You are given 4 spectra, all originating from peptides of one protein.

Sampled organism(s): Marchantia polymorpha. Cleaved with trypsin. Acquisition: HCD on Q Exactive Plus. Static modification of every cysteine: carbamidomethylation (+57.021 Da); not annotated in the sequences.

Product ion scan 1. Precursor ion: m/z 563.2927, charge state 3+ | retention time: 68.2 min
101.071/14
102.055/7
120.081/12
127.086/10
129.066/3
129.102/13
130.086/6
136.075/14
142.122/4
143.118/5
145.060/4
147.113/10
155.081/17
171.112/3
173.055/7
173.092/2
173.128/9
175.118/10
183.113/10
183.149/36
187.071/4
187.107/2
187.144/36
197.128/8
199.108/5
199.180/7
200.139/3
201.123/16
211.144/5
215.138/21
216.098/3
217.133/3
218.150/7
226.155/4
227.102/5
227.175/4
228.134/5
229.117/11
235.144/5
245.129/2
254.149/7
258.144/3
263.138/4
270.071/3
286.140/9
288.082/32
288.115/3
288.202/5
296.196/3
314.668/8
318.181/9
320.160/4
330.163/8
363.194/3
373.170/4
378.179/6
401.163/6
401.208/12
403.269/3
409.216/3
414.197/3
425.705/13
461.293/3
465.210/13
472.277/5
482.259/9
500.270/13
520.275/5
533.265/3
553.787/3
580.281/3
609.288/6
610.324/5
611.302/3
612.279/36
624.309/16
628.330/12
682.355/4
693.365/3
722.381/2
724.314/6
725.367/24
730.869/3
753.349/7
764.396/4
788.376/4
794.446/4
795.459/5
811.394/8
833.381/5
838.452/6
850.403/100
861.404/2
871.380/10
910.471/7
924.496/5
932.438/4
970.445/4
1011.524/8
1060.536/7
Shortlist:
1. TLDAVQPIPESAQYR: 0.99
Fragment annotation:
ion	m/z
y7	850.403
a2	187.144
b2	215.138
y5	624.309
Imm-Y	136.075
Imm-Q	101.071
b5	500.270
y7(2+)	425.705
b6	628.330
y1	175.118
b5-H2O	482.259
int DAV	286.140
b2-H2O	197.128
b3	330.163
y9	1060.536
Imm-E	102.055
y6	753.349
a5	472.277
b6-H2O	610.324
y7-NH3	833.381
int DAVQ	414.197
b6-NH3	611.302

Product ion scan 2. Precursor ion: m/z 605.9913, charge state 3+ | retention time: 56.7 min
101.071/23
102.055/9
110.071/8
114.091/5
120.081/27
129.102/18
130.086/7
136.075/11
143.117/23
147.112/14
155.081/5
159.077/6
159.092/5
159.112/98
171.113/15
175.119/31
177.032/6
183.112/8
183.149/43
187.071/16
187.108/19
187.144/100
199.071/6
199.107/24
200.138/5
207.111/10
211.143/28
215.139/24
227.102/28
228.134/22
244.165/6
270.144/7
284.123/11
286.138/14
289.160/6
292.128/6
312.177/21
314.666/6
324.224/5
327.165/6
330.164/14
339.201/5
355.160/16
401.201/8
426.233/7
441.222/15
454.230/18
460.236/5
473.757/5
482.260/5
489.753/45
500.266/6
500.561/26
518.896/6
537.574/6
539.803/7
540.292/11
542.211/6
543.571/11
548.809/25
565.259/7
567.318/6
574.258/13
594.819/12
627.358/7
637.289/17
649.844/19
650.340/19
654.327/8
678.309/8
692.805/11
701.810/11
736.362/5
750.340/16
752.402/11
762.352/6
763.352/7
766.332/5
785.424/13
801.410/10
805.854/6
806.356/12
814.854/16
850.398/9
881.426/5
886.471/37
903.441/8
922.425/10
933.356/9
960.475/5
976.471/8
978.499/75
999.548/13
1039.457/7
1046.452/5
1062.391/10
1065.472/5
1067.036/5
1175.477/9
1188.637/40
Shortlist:
1. TLDAVQPIPESAQYRK: 0.99
Fragment annotation:
ion	m/z
a2	187.144
y8	978.499
y8(2+)	489.753
y10	1188.637
b2	215.139
Imm-Q	101.071
y11-NH3(2+)	650.340
y11-H2O(2+)	649.844
y1-H2O	129.102
y7(2+)	441.222
b3	330.164
y1	147.112
int DAV	286.138
y10(2+)	594.819
Imm-Y	136.075
y6	752.402
y14(2+)	801.410
Imm-E	102.055
b4	401.201
y1-NH3	130.086
y4-NH3(2+)	289.160
b5	500.266
b5-H2O	482.260
y8-H2O	960.475
int QPI	339.201

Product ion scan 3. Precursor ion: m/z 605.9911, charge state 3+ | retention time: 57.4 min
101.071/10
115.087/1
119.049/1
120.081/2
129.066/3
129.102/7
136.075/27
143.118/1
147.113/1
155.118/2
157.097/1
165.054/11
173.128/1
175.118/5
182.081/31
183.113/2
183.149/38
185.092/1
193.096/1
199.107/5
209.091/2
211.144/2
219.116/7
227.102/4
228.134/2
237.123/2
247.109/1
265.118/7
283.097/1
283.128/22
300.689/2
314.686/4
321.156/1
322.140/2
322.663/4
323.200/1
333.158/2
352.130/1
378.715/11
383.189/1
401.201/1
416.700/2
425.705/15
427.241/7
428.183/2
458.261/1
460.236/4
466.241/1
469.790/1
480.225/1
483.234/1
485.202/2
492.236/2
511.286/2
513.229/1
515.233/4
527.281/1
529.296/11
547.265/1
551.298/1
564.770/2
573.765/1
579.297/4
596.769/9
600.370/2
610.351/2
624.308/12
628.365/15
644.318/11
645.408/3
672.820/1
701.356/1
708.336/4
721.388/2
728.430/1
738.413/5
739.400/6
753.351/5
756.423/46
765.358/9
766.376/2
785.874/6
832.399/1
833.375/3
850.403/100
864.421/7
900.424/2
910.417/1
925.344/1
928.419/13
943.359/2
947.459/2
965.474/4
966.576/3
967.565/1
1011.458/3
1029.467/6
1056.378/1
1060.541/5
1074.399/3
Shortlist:
1. KTLDAVQPIPESAQYR: 0.99
Fragment annotation:
ion	m/z
y7	850.403
b7	756.423
int PI-CO	183.149
Imm-Y	136.075
b6	628.365
y7(2+)	425.705
y5	624.308
b7(2+)	378.715
b5	529.296
Imm-Q	101.071
b8(2+)	427.241
b7-NH3	739.400
y6	753.351
y9	1060.541
y1	175.118
b7-H2O	738.413
int PE-CO	199.107
b6(2+)	314.686
int PE	227.102
y7-NH3	833.375
int PI	211.144
int VQ	228.134
b6-H2O	610.351
a6	600.370
y7-H2O(2+)	416.700
int PE-H2O	209.091
b5-H2O	511.286
y7-H2O	832.399
y3	466.241
b4	458.261
a7	728.430
int PESAQ	513.229
int TLDA	401.201
y2-NH3	321.156
Apparently also in the isolation window: KGM(ox)FVEGYTY, charge 2, m/z 605.78; its peaks: y1 182.081, y2 283.128, b3 333.158, b4 480.225, b5 579.297, b6 708.336, b7 765.358, b8 928.419, b9 1029.467

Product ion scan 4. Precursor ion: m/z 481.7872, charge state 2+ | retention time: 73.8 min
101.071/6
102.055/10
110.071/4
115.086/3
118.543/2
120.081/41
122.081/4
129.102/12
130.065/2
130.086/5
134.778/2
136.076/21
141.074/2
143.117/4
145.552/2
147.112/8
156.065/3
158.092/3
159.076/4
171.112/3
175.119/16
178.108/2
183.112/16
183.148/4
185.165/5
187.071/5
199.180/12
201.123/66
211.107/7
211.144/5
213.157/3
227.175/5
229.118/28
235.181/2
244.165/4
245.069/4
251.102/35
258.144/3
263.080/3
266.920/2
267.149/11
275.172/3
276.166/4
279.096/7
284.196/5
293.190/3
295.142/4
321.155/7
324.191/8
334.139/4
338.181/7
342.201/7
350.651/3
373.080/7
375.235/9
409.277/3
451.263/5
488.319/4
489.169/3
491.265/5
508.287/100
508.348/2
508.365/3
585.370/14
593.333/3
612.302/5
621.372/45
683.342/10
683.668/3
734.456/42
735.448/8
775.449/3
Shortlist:
1. EVLIGLYR: 0.99
Fragment annotation:
ion	m/z
y4	508.287
a2	201.123
y5	621.372
y6	734.456
b2	229.118
Imm-Y	136.076
y1	175.119
int LI-CO	199.180
a1	102.055
b3-H2O	324.191
b2-H2O	211.107
y2	338.181
y2-NH3	321.155
b3	342.201
int LIG	284.196
y3	451.263
int VL-CO	185.165
y4-NH3	491.265
int LI	227.175
int IG-CO	143.117
y1-NH3	158.092
int IG	171.112
int VL	213.157

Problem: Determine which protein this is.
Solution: NADH dehydrogenase [ubiquinone] 1 alpha subcomplex subunit 5 (AXG93_2024s1100, A0A176VJ67).

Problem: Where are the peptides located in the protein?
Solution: EVLIGLYR (31-38), KTLDAVQPIPESAQYR (39-54), TLDAVQPIPESAQYR (40-54), TLDAVQPIPESAQYRK (40-55).

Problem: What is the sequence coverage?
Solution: Together they cover 25 out of 134 residues (19%).